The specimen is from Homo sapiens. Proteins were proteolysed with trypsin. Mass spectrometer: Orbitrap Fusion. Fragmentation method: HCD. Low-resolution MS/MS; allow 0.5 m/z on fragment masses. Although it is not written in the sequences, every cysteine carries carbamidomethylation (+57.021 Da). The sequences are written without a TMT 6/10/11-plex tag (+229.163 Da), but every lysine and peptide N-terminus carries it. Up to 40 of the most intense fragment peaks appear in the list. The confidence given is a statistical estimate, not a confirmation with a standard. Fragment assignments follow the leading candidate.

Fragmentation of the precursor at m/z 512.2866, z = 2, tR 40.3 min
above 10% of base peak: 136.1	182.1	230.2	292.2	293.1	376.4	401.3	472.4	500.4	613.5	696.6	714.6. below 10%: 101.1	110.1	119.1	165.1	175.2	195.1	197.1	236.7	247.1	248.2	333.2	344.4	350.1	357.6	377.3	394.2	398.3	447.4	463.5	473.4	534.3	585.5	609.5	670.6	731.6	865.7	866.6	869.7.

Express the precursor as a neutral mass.
1022.559 Da, found by subtracting 1.00728 from the m/z and multiplying the difference by 2.

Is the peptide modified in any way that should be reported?
The answer is no.

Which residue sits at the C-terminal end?
Y, tyrosine.

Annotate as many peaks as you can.
y1 +Y: 182.1
b1 +N: 344.4
b2 +G: 401.3
b3 +V: 500.4
b4 +I: 613.5
b5 +T: 714.6
y2-H2O: 292.2
y2-NH3: 293.1
y3-NH3: 394.2
b5-H2O: 696.6
a3: 472.4
a4: 585.5
Y immonium: 136.1

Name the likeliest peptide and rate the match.
NGVITQY (prob. 99%)

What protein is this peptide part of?
Receptor-type tyrosine-protein phosphatase F (PTPRF, P10586), residues 636 to 642.

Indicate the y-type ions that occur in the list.
y1.